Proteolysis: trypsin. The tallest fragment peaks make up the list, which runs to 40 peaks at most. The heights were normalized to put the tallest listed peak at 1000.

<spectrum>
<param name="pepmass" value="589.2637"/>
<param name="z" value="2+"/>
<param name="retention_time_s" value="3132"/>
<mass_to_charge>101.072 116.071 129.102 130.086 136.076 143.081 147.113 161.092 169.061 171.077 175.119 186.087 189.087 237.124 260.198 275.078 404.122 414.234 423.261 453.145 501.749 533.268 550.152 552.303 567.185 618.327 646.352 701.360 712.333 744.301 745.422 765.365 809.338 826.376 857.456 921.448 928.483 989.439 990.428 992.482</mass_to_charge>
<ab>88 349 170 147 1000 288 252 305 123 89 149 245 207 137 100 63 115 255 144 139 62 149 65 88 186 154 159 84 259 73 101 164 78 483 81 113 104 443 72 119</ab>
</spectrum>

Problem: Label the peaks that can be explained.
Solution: y1+ +K = 147.113, y2+ +I = 260.198, y3+ +Y = 423.261, y4+ +E = 552.303, y5+ +C(cam) = 712.333, y6+ +N = 826.376, y7+ +Y = 989.439, b2+ +ST = 189.087, y1-H2O+ = 129.102, y1-NH3+ = 130.086, b2-H2O+ = 171.077, a2+ = 161.092, int(NC(cam)E) = 404.122, int(C(cam)EY) = 453.145, int(YNC(cam)E) = 567.185, imm(Y) = 136.076

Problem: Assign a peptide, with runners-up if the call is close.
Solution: STYNC(cam)EYIK
Match confidence: confident, 99%

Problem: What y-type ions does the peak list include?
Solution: y1, y2, y3, y4, y5, y6 and y7.

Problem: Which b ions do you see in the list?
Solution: b2.